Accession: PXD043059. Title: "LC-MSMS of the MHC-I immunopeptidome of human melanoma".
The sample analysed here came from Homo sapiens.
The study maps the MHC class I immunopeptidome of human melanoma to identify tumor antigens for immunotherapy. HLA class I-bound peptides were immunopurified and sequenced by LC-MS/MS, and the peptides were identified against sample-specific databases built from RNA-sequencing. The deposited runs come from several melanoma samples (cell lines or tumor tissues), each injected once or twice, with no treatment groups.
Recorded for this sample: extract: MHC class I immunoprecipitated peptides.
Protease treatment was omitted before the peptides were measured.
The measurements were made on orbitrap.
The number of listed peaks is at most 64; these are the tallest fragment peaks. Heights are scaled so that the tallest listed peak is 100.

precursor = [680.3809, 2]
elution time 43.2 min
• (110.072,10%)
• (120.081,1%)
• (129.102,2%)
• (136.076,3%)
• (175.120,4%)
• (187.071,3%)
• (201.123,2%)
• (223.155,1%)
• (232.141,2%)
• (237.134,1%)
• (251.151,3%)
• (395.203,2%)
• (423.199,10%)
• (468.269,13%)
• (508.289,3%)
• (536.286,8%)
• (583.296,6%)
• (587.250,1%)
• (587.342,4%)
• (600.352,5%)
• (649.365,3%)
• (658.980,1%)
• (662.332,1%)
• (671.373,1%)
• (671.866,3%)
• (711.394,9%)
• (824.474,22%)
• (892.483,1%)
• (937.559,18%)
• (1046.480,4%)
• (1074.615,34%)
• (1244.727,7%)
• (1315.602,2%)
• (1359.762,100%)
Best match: DAVHLLKDHVGR (confidence 99%)
Modified residues: none
Molecular formula: C59H98N20O17
Monoisotopic mass: 1358.7419 Da
Explained intensity: 58%
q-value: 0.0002
Peaks accounted for: 175.12 [y1]; 232.14 [y2]; 468.27 [y4]; 583.30 [y5]; 711.39 [y6]; 824.47 [y7]; 937.56 [y8]; 1074.62 [y9]; 587.34 [y10++]; 1244.73 [y11]; 187.07 [b2]; 423.20 [b4]; 536.29 [b5]; 649.37 [b6]; 892.48 [b8]; 395.20 [a4]; 508.29 [a5]; 671.37 [prec-H2O++]; 671.87 [prec-NH3++]; 223.16 [internal HL-CO]; 237.13 [internal VH]; 251.15 [internal HL]; 110.07 [imm H]